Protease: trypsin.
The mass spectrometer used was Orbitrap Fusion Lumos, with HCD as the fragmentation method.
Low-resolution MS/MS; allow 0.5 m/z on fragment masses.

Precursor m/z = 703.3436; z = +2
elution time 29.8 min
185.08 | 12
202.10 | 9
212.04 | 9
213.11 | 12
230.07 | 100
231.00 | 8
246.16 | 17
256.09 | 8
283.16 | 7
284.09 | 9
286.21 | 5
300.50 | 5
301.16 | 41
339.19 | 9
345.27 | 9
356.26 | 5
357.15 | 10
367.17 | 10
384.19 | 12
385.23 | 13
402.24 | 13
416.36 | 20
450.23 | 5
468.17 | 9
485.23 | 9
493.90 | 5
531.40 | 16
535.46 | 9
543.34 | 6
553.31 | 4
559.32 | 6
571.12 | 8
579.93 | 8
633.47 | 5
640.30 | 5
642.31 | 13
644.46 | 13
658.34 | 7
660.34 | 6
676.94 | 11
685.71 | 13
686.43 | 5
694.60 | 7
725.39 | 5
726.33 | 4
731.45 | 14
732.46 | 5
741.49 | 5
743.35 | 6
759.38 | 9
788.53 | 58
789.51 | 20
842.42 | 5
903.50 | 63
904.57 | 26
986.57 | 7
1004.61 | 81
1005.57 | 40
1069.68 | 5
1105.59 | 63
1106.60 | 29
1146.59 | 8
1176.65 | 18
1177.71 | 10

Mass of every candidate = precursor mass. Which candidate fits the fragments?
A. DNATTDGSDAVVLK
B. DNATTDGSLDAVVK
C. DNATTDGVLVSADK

Candidate B: DNATTDGSLDAVVK. For the b and y ions, the match counts are 12 for A, 15 for B and 11 for C.

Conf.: confident
Explained peaks: 246.16 (y2+), 345.27 (y3+), 416.36 (y4+), 531.40 (y5+), 644.46 (y6+), 731.45 (y7+), 788.53 (y8+), 903.50 (y9+), 1004.61 (y10+), 1105.59 (y11+), 553.31 (y11++), 1176.65 (y12+), 230.07 (b2+), 301.16 (b3+), 402.24 (b4+), 986.57 (y10-H2O+), 493.90 (y10-H2O++), 579.93 (y12-H2O++), 212.04 (b2-H2O+), 213.11 (b2-NH3+), 283.16 (b3-H2O+), 284.09 (b3-NH3+), 384.19 (b4-H2O+), 385.23 (b4-NH3+), 485.23 (b5-H2O+), 658.34 (b7-NH3+), 202.10 (a2+), 694.60 (p-H2O++), 732.46 (y7+ isotope), 789.51 (y8+ isotope), 904.57 (y9+ isotope), 1005.57 (y10+ isotope), 1106.60 (y11+ isotope), 1177.71 (y12+ isotope)